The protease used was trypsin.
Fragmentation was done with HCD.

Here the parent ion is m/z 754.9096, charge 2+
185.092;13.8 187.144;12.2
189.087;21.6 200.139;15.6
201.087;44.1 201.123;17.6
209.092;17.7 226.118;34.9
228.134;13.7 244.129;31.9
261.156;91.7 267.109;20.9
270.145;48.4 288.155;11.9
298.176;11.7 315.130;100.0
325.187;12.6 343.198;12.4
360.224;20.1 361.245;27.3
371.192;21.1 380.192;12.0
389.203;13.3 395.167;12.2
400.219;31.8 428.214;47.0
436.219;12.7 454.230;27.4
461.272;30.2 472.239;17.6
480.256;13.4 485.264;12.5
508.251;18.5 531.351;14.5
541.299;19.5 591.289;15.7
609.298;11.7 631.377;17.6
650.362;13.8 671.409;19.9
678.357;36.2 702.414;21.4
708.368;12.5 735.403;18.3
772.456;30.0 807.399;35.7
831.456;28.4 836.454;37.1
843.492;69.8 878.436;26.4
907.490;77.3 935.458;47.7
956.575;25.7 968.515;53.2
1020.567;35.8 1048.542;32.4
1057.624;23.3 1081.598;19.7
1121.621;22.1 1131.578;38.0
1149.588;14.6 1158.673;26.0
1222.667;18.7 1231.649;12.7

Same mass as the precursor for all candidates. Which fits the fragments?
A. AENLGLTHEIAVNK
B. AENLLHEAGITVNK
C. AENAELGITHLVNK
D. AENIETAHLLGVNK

Result: B, AENLLHEAGITVNK. How many b and y ions does each candidate match? 8 for A, 18 for B, 5 for C and 8 for D.

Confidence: almost certain, 99%
Annotated peaks:
b3: 315.130
y2: 261.156
y9: 968.515
b9: 935.458
b4: 428.214
b2: 201.087
b11-H2O: 1131.578
b6: 678.357
b7: 807.399
b10: 1048.542
y2-NH3: 244.129
a4: 400.219
y4: 461.272
y8: 831.456
b8: 878.436
y7: 702.414
int EAGI: 371.192
int HE: 267.109
y3: 360.224
y10: 1081.598
b5: 541.299
int TV: 201.123
y6: 631.377
int NL-CO: 200.139
b11: 1149.588
a6: 650.362
int NL: 228.134
y3-NH3: 343.198
int HEAG: 395.167
int LHE: 380.192